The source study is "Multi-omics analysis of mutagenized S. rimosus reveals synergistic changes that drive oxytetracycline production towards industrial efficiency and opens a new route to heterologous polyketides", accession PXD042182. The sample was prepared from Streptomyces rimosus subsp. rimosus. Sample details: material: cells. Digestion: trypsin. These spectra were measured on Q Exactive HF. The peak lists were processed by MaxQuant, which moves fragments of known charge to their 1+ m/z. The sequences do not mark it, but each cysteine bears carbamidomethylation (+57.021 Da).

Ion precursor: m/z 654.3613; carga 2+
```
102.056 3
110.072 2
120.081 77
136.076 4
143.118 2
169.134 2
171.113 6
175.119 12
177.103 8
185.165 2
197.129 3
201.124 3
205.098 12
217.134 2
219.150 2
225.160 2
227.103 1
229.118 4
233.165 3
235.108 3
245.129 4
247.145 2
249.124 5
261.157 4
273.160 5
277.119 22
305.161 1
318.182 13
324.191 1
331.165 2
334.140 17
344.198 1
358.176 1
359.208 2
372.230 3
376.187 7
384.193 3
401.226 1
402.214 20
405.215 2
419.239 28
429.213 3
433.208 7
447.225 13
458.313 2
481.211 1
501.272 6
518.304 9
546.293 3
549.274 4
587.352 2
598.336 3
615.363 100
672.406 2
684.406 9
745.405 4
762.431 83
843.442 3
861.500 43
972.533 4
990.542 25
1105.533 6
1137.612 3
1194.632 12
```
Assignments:
- 102.056: E immonium
- 120.081: F immonium
- 143.118: a(2)
- 169.134: int(PV-CO)
- 171.113: b(2)
- 175.119: y(1)
- 177.103: int(GF-CO)
- 197.129: int(PV)
- 201.124: int(EV-CO)
- 205.098: int(GF)
- 217.134: int(FP-CO)
- 219.150: int(VF-CO)
- 229.118: int(EV)
- 245.129: int(FP)
- 247.145: int(VF)
- 249.124: int(FE-CO)
- 277.119: int(FE)
- 305.161: y(2)-NH3
- 318.182: b(3)
- 334.140: int(GFE)
- 344.198: int(VFP)
- 358.176: int(FEV-H2O)
- 376.187: int(FEV)
- 402.214: y(3)-NH3
- 419.239: y(3)
- 429.213: b(4)-H2O
- 433.208: int(GFEV)
- 447.225: b(4)
- 518.304: y(4)
- 546.293: b(5)
- 598.336: y(5)-NH3
- 615.363: y(5)
- 745.405: y(6)-NH3
- 762.431: y(6)
- 861.500: y(7)
- 972.533: y(8)-H2O
- 990.542: y(8)
- 1137.612: y(9)
- 1194.632: y(10)
Call: LGFEVFPVPFR
Conf.: 99%
Modified residues: none
Chemical formula: C66H94N14O14
Monoisotopic mass: 1306.7074 Da
Intensity explained: 88%
Bonds covered: 9 of 10
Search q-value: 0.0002
Protein match: Inosamine-phosphate amidinotransferase 1 (strB1, A0ABY3ZDF8)
Residues: 336-346
Measured neutral mass: 1306.708 Da